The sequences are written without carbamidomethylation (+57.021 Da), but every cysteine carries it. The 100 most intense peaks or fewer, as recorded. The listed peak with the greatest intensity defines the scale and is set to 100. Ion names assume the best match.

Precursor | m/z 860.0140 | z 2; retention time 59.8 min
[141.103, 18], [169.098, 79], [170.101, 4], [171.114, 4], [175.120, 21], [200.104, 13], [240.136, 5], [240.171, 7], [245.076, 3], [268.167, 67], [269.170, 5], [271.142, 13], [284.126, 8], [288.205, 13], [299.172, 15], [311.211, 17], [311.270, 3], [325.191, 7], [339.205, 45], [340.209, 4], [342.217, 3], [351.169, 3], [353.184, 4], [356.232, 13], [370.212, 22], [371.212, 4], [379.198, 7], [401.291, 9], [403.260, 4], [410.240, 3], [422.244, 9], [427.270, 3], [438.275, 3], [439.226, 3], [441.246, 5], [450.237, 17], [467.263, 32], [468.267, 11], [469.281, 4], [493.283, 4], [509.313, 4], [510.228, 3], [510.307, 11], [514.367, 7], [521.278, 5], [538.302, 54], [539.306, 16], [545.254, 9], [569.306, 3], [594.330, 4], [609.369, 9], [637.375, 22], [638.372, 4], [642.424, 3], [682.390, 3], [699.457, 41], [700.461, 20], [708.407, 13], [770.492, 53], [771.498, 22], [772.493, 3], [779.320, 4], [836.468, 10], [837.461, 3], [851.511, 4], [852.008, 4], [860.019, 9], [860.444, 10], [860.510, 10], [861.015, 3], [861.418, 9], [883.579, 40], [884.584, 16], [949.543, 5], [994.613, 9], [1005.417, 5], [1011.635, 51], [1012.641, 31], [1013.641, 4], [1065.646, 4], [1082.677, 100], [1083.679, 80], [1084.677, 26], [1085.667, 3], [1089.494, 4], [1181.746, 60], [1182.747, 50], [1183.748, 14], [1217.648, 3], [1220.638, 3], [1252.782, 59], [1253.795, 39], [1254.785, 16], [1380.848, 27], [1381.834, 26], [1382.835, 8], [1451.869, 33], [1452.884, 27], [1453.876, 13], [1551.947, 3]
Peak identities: y10 1082.677, y10 13C 1083.679, b2 169.098, b3 268.167, y11 1181.746, y12 1252.782, b6 538.302, y7 770.492, y9 1011.635, y11 13C 1182.747, b4 339.205, y6 699.457, y8 883.579, y12 13C 1253.795, y14 1451.869, b5 467.263, y9 13C 1012.641, y13 1380.848, y14 13C 1452.884, y10 13C2 1084.677, internal AVAQ 370.212, y7 13C 771.498, b7 637.375, y1 175.120, y6 13C 700.461, a2 141.103, a4 311.211, b5-NH3 450.237, b6 13C 539.306, y8 13C 884.584, internal VAQ 299.172, y11 13C2 1183.748, y2 288.205, b8 708.407, internal AQA 271.142, internal AQ 200.104, y14 13C2 1453.876, b5 13C 468.267, a6 510.307, b9 836.468, p²⁺ 860.019, y9-NH3 994.613, y3 401.291, a3 240.171, b6-NH3 521.278, b3 13C 269.170, b10 949.543, y10-NH3 1065.646, internal AV 171.114, b7 13C 638.372, p-NH3²⁺ 851.511, b2 13C 170.101, y9 13C2 1013.641, b4 13C 340.209, p-NH3²⁺ 13C 852.008, internal AVAQ 13C 371.212
Candidate: PAVAQAVAQLAGQLLIR (90%)
Modified residues: none
Calculated monoisotopic mass: 1718.0203 Da
Error: -4.0 ppm
Share of listed intensity explained: 84%
Bond coverage: 13 of 16
From protein: Transferrin receptor protein 2 (TFR2, Q9UP52)
Protein positions: 616-632
Protein's organism: Homo sapiens
Stretches of unproven order: P1-A2, G12-L14

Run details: Taxonomy: Homo sapiens. Peptide fragmentation: HCD.